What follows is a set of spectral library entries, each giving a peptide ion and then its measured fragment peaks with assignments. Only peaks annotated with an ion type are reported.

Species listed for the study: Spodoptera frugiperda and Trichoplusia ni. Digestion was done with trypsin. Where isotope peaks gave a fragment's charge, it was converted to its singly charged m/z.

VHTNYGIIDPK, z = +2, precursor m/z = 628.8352
129.1025,"8" (y1-H2O)
130.0860,"2" (y1-NH3)
147.1131,"9" (y1)
209.1413,"8" (a2)
216.0981,"3" (internal-TN)
226.1554,"12" (y2-H2O)
237.1349,"40" (b2)
239.1143,"3" (internal-HT)
244.1658,"100" (y2)
320.1703,"3" (b3-H2O)
338.1818,"9" (b3)
359.1925,"5" (y3)
379.1627,"2" (internal-TNY)
434.2122,"2" (b4-H2O)
436.1822,"4" (internal-TNYG)
448.2194,"2" (internal-NYGI)
452.2260,"3" (b4)
472.2775,"3" (y4)
516.2224,"1" (internal-HTNY)
587.2959,"2" (a5)
597.2847,"2" (b5-H2O)
615.2921,"4" (b5)
642.3842,"4" (y6)
654.3028,"2" (b6-H2O)
672.3116,"5" (b6)
757.4026,"3" (a7)
767.3892,"3" (b7-H2O)
768.3726,"2" (b7-NH3)
785.3932,"8" (b7)
805.4495,"5" (y7)
898.4715,"3" (b8)
919.4930,"8" (y8)
995.4947,"20" (b9-H2O)
1002.5234,"3" (y9-H2O)
1013.5061,"26" (b9)
1020.5388,"36" (y9)
1139.5850,"9" (y10-H2O)
1157.5927,"14" (y10)
1256.6622,"9" (precursor)
Est. probability: 99%

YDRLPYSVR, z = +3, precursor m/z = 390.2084
136.0759,"75" (Imm-Y)
157.1082,"2" (y1-H2O)
158.0925,"7" (y1-NH3)
159.1129,"10" (internal-SV-CO)
175.1191,"31" (y1)
187.1077,"5" (internal-SV)
218.1034,"4" (b3(2+))
233.1285,"7" (internal-PY-CO)
242.1978,"2" (internal-RL-CO)
251.1034,"2" (a2)
257.1608,"4" (y2-NH3)
261.1229,"2" (internal-PY)
270.1927,"2" (internal-RL)
272.1349,"8" (internal-DR)
274.1880,"8" (y2)
274.6460,"2" (b4(2+))
344.1932,"3" (y3-NH3)
361.2196,"70" (y3)
385.2189,"3" (internal-DRL)
407.2032,"4" (a3)
418.1720,"5" (b3-NH3)
435.1990,"56" (b3)
506.2723,"3" (y4-H2O)
520.2885,"40" (a4)
524.2831,"47" (y4)
531.2521,"8" (b4-NH3)
548.2834,"44" (b4)
603.3264,"2" (y5-H2O)
604.3138,"2" (y5-NH3)
617.3403,"24" (a5)
621.3363,"46" (y5)
645.3347,"12" (b5)
734.4197,"10" (y6)
890.5212,"38" (y7)
987.5300,"10" (y8-H2O)
1005.5481,"100" (y8)
Est. probability: 99%

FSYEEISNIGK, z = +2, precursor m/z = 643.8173
120.0811,"100" (Imm-F)
129.1026,"13" (y1-H2O)
136.0758,"97" (Imm-Y)
147.1128,"6" (y1)
202.0833,"8" (internal-SN)
204.1344,"32" (y2)
207.1130,"58" (a2)
235.1077,"37" (b2)
259.0935,"8" (internal-EE)
265.1183,"23" (internal-YE-CO)
293.1136,"10" (internal-YE)
317.2190,"23" (y3)
380.1573,"8" (b3-H2O)
422.1568,"11" (internal-YEE)
431.2612,"9" (y4)
518.2929,"58" (y5)
631.3780,"30" (y6)
760.4188,"79" (y7)
889.4618,"75" (y8)
1052.5200,"72" (y9)
1139.5518,"43" (y10)
Est. probability: 99%